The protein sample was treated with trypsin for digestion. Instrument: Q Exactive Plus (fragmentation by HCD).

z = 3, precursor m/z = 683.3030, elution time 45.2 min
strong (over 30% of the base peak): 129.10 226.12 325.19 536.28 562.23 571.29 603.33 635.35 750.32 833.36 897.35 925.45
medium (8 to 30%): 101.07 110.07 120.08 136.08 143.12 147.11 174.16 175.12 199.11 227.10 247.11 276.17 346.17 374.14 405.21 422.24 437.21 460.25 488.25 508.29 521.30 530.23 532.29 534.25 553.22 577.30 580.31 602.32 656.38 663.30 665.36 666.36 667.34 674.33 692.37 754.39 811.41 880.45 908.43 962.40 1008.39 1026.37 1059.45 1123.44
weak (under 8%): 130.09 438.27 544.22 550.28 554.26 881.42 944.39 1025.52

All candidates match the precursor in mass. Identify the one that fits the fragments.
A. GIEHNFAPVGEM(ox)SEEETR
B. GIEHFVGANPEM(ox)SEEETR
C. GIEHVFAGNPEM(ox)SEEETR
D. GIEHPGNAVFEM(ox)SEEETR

GIEHVFAGNPEM(ox)SEEETR, candidate C.

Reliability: 0.99
Ions assigned:
* 110.07 = Imm-H
* 120.08 = Imm-F
* 143.12 = a2+
* 175.12 = y1+
* 276.17 = y2+
* 374.14 = int. PEM(ox)
* 405.21 = y3+
* 437.21 = b4+
* 508.29 = a5+
* 530.23 = y9-CH4SO++
* 534.25 = y4+
* 536.28 = b5+
* 553.22 = y9-H2O++
* 562.23 = y9++
* 663.30 = y5+
* 750.32 = y6+
* 754.39 = b7+
* 811.41 = b8+
* 833.36 = y7-CH4SO+
* 897.35 = y7+
* 908.43 = b9-NH3+
* 925.45 = b9+
* 962.40 = y8-CH4SO+
* 1008.39 = y8-H2O+
* 1123.44 = y9+